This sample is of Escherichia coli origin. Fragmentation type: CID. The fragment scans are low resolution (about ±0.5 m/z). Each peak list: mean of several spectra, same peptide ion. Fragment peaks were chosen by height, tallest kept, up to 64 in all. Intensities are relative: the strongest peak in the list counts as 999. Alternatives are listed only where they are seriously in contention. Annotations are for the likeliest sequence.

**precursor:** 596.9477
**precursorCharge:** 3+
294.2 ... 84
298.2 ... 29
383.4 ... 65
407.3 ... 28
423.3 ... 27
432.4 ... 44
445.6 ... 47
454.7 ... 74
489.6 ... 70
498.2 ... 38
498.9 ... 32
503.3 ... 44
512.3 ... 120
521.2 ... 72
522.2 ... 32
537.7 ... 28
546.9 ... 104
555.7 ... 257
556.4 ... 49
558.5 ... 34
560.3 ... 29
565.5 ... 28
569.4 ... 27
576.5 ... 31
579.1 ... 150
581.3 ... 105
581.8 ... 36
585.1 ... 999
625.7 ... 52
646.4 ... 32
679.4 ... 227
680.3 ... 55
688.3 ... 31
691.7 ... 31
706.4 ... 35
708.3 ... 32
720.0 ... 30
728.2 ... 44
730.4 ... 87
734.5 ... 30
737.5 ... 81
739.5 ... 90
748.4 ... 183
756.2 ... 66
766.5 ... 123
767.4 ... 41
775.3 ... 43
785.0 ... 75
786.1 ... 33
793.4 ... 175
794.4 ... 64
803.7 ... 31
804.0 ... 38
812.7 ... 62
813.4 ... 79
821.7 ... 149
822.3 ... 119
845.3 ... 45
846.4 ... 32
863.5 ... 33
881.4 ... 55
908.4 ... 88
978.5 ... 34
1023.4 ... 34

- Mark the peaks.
  y2 +FK: 294.2
y3 +L: 407.3
y6 +SAN: 679.4
y7 +S: 766.5
y8 +D: 881.4
y9^2 +D: 498.9
y13^2: 737.5
b6: 646.4
b7 +F: 793.4
b8 +D: 908.4
b8^2: 454.7
b9 +D: 1023.4
b9^2: 512.3
b10^2 +S: 555.7
b15^2: 821.7
b3-H2O: 298.2
b10-H2O^2: 546.9
b14-H2O^2: 739.5
b14^2 or y7-H2O: 748.4
y6 isotope: 680.3
y7 isotope: 767.4
b7 isotope: 794.4

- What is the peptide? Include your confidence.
  DSLKDSFDDSSANLFK, very high, 99%

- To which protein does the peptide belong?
  PTS system mannitol-specific EIICBA component (mtlA, P00550), residues 480 to 495.

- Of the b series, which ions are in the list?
  b6, b7, b8, b9, b10 and b15.

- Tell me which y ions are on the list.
  y2, y3, y6, y7, y8, y9 and y13.

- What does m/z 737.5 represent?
  m/z 737.5 is due to y13^2, that is, the last 13 residues (KDSFDDSSANLFK), charge 2+.